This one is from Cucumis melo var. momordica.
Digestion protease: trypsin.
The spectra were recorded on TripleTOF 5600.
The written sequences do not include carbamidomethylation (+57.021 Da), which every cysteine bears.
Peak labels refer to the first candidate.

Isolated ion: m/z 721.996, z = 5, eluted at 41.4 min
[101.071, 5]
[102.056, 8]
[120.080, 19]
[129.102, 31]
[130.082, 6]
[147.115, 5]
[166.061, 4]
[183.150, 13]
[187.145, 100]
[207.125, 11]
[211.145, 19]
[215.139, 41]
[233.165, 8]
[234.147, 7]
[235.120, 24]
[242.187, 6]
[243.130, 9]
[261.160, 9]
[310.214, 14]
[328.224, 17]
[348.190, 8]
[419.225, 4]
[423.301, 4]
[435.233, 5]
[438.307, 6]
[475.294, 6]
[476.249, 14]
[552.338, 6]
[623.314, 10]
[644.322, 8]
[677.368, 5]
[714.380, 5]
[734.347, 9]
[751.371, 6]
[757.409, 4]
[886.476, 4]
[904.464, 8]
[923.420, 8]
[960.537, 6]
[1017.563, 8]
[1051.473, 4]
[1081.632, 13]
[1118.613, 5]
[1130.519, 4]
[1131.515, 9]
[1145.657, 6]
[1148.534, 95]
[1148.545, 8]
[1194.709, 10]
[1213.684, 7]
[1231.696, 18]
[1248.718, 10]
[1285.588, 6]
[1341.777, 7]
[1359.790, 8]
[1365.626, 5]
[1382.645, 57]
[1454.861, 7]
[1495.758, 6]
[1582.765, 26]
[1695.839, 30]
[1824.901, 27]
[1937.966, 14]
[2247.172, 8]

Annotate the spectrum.
immonium Q	101.071
immonium E	102.056
immonium F	120.080
y1-H2O	129.102
y1	147.115
int PL-CO	183.150
a2	187.145
int PH-CO	207.125
int PL	211.145
b2	215.139
int LF-CO	233.165
y2	234.147
int PH	235.120
int LK	242.187
int LF	261.160
b3-H2O	310.214
b3	328.224
y3	348.190
y4	419.225
int SLPH	435.233
int KPLV	438.307
b4	475.294
y5	476.249
int PLVIE	552.338
y6	623.314
y7-NH3	734.347
y7	751.371
y9	923.420
b8	960.537
b9	1017.563
y10	1051.473
b10	1118.613
y11-H2O	1130.519
y11-NH3	1131.515
y11	1148.534
b11-H2O	1213.684
b11	1231.696
y12	1285.588
b12-H2O	1341.777
b12	1359.790
y13-NH3	1365.626
y13	1382.645
y14	1495.758
y15	1582.765
y16	1695.839
y17	1824.901
y18	1937.966
y21	2247.172

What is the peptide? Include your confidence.
TLLFLKEDGTLKPLVIELSLPHPQGDQFGANSK (confident, 99%)

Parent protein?
Lipoxygenase (E6C27_scaffold385G00600, A0A5A7U185), residues 474 to 506 (other genes whose proteins hold it: 4).

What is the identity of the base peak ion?
The peak at m/z 187.145 comes from a2, that is, the first 2 residues (TL), charge 1+, minus CO.

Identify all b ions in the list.
b2, b3, b4, b8, b9, b10, b11 and b12.

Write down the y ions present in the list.
y1, y2, y3, y4, y5, y6, y7, y9, y10, y11, y12, y13, y14, y15, y16, y17, y18 and y21.